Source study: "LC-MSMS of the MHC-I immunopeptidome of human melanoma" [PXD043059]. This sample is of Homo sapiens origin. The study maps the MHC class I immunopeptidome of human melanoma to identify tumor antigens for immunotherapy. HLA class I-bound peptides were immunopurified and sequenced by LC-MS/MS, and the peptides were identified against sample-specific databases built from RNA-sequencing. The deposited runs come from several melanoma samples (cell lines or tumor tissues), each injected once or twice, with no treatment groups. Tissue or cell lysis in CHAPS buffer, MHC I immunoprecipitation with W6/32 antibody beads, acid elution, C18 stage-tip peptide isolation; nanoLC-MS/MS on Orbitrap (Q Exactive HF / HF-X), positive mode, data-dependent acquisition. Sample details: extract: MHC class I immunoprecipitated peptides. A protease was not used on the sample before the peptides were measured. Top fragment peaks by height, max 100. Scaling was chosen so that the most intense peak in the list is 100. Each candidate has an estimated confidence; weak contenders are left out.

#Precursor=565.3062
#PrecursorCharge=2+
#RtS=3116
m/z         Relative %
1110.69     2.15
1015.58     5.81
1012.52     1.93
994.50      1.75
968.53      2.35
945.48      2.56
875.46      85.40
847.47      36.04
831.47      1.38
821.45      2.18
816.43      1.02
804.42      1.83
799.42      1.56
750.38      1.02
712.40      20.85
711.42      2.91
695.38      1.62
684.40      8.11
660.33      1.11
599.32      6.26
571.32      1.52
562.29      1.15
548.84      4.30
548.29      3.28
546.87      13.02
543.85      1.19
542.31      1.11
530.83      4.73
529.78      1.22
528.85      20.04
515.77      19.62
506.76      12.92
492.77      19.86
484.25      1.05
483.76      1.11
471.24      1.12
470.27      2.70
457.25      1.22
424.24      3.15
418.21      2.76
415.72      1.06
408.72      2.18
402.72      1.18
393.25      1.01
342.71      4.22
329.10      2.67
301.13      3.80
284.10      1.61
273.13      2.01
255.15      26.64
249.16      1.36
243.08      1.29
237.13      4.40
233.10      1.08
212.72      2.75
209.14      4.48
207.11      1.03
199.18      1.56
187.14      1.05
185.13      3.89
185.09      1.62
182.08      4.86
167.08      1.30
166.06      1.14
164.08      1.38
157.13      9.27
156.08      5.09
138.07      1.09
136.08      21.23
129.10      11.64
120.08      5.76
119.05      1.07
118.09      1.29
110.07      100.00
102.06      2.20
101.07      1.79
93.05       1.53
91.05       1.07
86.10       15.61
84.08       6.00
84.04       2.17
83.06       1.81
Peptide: ALERELYHV [99%]
Modifications: none | Molecular formula: C51H80N14O15 | Calculated monoisotopic mass: 1128.5928 Da | Mass error: +4.5 ppm | Bonds covered: 8 of 8 | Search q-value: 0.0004 | Protein match: DNA-directed RNA polymerase II subunit RPB1 (POLR2A, P24928) | Residues: 1377-1385 | Observed mass: 1128.598 Da | Stretches of unproven order: none
Assigned peaks: 110.07 -> immonium H, 875.46 -> b7, 847.47 -> a7, 255.15 -> y2, 136.08 -> immonium Y, 712.40 -> b6, 86.10 -> immonium L/I, 506.76 -> b8^2, 157.13 -> a2, 684.40 -> a6, 599.32 -> b5, 237.13 -> y2-18, 185.13 -> b2, 301.13 -> int YH, 418.21 -> y3, 470.27 -> b4, 945.48 -> y7, 102.06 -> immonium E, 408.72 -> y6^2, 84.04 -> immonium E-18, 273.13 -> int YH-28, 1012.52 -> b8, 994.50 -> b8-18, 695.38 -> b6-17, 799.42 -> y6-17, 571.32 -> a5, 118.09 -> y1, 529.78 -> y8^2, 660.33 -> y5, 816.43 -> y6